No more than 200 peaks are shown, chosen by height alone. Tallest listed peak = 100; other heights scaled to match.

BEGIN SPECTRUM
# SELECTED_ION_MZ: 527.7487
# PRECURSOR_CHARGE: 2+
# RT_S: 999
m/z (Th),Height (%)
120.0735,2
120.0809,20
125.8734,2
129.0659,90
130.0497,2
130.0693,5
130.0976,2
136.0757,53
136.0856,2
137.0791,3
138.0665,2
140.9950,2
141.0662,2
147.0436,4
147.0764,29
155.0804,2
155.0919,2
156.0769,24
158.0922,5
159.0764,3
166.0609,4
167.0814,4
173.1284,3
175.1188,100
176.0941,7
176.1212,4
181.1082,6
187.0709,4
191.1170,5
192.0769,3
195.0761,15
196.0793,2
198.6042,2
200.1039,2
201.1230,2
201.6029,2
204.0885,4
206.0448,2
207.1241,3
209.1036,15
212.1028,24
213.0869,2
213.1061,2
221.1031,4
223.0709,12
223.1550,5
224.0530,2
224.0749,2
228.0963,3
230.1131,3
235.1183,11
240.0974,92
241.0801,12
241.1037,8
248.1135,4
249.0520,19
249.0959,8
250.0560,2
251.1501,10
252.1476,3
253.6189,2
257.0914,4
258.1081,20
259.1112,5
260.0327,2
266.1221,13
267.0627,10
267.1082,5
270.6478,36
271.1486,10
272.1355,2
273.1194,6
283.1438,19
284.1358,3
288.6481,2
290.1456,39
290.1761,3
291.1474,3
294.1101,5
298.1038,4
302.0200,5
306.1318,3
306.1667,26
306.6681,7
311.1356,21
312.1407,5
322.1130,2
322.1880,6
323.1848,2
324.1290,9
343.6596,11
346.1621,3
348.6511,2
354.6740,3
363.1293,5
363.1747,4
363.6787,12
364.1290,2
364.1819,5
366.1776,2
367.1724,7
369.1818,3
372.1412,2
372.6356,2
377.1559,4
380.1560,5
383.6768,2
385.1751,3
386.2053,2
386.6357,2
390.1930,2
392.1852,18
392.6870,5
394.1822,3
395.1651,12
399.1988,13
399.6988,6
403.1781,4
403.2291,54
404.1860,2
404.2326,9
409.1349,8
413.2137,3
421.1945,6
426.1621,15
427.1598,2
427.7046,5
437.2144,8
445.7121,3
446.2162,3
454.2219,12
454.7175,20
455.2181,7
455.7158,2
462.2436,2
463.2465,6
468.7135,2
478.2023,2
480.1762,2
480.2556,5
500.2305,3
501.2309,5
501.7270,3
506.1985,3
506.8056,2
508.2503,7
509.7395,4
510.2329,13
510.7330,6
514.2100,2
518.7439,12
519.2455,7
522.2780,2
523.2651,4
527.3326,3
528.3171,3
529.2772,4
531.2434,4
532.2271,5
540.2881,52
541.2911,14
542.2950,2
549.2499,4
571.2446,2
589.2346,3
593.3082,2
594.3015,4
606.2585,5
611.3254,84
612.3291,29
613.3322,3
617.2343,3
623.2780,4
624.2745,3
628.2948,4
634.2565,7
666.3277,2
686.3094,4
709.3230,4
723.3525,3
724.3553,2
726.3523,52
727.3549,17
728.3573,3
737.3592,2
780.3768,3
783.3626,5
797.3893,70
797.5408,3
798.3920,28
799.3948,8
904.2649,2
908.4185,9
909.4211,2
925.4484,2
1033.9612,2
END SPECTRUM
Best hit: EQADAHIDR
Estimated confidence: 99%
Modified residues: none | Formula: C42H67N15O17 | Theoretical neutral mass: 1053.4839 Da | Precursor error: -1.0 ppm | Intensity explained: 59% | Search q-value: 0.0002 | Source protein: Proteasome 26S subunit (PTSG_03599, F2U624) | Position in protein: 522-530 | Species: Salpingoeca rosetta | Neutral mass: 1053.483 Da | Stretches of unproven order: none
Ion assignments: y1 (175.1188), b2-H2O (240.0974), y5 (611.3254), y7 (797.3893), y3 (403.2291), y4 (540.2881), y6 (726.3523), y2 (290.1456), y4(2+) (270.6478), y5 M+1 (612.3291), y7 M+1 (798.3920), y5(2+) (306.1667), b3-H2O (311.1356), y8-NH3(2+) (454.7175), b2 (258.1081), y6 M+1 (727.3549), b4-H2O (426.1621), AH internal (209.1036), y4 M+1 (541.2911), y7(2+) (399.1988), y8-H2O(2+) (454.2219), b2-NH3 (241.0801), y6(2+) (363.6787), ADAH internal (395.1651), parent-H2O(2+) (518.7439), HI internal (251.1501), y4(2+) M+1 (271.1486), y3 M+1 (404.2326), DAH internal (324.1290), y8-NH3 (908.4185), y7 M+2 (799.3948), b2-H2O M+1 (241.1037), DAHI internal (437.2144), y5(2+) M+1 (306.6681), b6-H2O (634.2565), y8-NH3(2+) M+1 (455.2181), parent-H2O(2+) M+1 (519.2455), AHI internal (322.1880), AH-CO internal (181.1082), y7(2+) M+1 (399.6988), y2-NH3 (273.1194), HI-CO internal (223.1550), y1-NH3 (158.0922), y6(2+) M+1 (364.1819), b3-H2O M+1 (312.1407), b2 M+1 (259.1112), y5-NH3 (594.3015), y4-NH3 (523.2651), AD internal (187.0709), y6-NH3 (709.3230), y1 M+1 (176.1212), y2 M+1 (291.1474), AD-CO internal (159.0764), y5 M+2 (613.3322), y6 M+2 (728.3573), y6-H2O(2+) (354.6740), a2 (230.1131), y8-NH3 M+1 (909.4211), y3-NH3 (386.2053), y2-H2O (272.1355), y8-NH3(2+) M+2 (455.7158), QA internal (200.1039), y8 (925.4484), HID internal (366.1776), y4 M+2 (542.2950), y7-H2O(2+) (390.1930), y4-H2O (522.2780)

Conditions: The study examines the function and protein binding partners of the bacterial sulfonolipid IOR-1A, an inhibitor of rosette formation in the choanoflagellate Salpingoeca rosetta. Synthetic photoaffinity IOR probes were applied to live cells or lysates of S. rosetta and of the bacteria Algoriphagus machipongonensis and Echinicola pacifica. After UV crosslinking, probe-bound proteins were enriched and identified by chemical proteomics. The proteins had been digested by trypsin.